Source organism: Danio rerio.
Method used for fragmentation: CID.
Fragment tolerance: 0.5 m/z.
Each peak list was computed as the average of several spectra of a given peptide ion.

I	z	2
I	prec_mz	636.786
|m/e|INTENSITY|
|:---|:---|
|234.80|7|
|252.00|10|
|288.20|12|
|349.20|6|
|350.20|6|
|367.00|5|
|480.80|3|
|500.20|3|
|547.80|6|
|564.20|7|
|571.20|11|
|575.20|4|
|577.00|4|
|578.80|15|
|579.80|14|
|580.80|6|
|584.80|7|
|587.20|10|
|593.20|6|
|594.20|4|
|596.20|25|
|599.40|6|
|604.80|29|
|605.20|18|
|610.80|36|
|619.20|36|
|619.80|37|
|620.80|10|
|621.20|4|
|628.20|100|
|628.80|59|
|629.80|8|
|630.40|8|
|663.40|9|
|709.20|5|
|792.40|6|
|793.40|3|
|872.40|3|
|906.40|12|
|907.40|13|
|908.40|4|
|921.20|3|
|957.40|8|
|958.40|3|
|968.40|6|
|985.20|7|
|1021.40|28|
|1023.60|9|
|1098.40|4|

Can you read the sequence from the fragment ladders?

A precursor at m/z 636.786 with charge 2+ means a neutral mass of 1271.557 Da.

From the C-terminus, the y series, with water plus one proton (19.018) as its origin:
y2 288.20: +269.18 = possibly L/I + R (order not shown)
y4 564.20: +276.00 = possibly E + F, or E + M(+15.99), or L/I + Y (order not shown)
y5 663.40: +99.20 = V
y6 792.40: +129.00 = E
y7 906.40: +114.00 = N
y8 1021.40: +115.00 = D
Taking the last y ion from MH+ leaves 251.16 = possibly H + N (order not shown)

b series, read from the N-terminus, beginning at a proton (1.007):
b2 252.00: +250.99 = possibly H + N (order not shown)
b3 367.00: +115.00 = D
b? 709.20: +342.20 = possibly R + W (order not shown)
b? 985.20: +276.00 = possibly E + F, or E + M(+15.99), or L/I + Y (order not shown)
b? 1098.40: +113.20 = L/I
The last b ion falls 156.15 short of MH+ minus water, which corresponds to R

So far the sequence reads (250.99 Da)DNEV(276.00 Da)LR, with masses in place of the unread parts. L is written for L/I.

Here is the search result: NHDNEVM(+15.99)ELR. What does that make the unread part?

250.99 Da is NH, whose residues add up to 251.102.
276.00 Da is M(+15.99)E, whose residues add up to 276.078.
Whole peptide: calculated 1271.556 Da, measured 1271.557.

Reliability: near certain
Fragment annotation: b2+ (252.00) | y2+ (288.20) | b3-H2O+ (349.20) | b3+ (367.00) | y4+ (564.20) | b5-NH3+ (593.20) | prec-H2O++ (628.20) | y5+ (663.40) | b6+ (709.20) | y6+ (792.40) | y6+ M+1 (793.40) | y7+ (906.40) | a8+ (957.40) | b8-NH3+ (968.40) | b8+ (985.20) | y8+ (1021.40) | b9+ (1098.40)